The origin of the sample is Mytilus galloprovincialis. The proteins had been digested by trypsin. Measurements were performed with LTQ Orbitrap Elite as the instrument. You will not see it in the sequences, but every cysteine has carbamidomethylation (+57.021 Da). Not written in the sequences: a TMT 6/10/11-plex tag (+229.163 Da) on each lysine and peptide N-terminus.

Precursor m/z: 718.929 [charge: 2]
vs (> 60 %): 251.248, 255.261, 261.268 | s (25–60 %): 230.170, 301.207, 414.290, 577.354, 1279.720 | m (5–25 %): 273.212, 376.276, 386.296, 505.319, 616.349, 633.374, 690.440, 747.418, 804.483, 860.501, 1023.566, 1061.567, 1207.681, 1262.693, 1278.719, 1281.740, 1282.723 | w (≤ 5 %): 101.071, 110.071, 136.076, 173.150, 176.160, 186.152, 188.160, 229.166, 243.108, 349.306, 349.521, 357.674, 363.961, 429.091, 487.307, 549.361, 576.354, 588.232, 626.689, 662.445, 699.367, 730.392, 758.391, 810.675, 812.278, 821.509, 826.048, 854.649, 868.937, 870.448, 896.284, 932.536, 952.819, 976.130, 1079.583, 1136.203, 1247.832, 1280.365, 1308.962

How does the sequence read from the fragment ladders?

The precursor appears at m/z 718.929 with charge 2+; its neutral mass is 1435.843 Da.

Reading from the C-terminal end, the y series starts at water plus a proton (19.018):
y1 376.276: +357.258 = K(+229.16)
y2 505.319: +129.043 = E
y3 633.374: +128.055 = Q
y4 747.418: +114.044 = N
y5 860.501: +113.083 = L/I
y6 1023.566: +163.065 = Y
What is left from the last y ion to MH+: 413.28 = a gap that could be A + L/I, after taking off the terminal +229.16

b ions read from the N-terminal end; the starting point is a proton (1.007):
b1 301.207: +300.200 = A with the terminal +229.16
b2 414.290: +113.083 = L/I
b3 577.354: +163.064 = Y
b4 690.440: +113.086 = L/I
b5 804.483: +114.043 = N
b6 932.536: +128.053 = Q
b7 1061.567: +129.031 = E
Beyond the last b ion, up to the whole peptide (MH+, less water): 357.27 = K(+229.16)

Assigned peptide AIYINQEK, theoretical mass 1435.844 Da. These steps cannot tell L from I.

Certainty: 0.99
Fragment annotation:
Q immonium 101.071
Y immonium 136.076
whole tag 230.170
a1 273.212
b1 301.207
y1 376.276
a2 386.296
b2 414.290
y2-H2O 487.307
y2 505.319
a3 549.361
b3 577.354
y3-NH3 616.349
y3 633.374
a4 662.445
b4 690.440
y4-NH3 730.392
y4 747.418
b5 804.483
y5 860.501
b6 932.536
y6 1023.566
b7 1061.567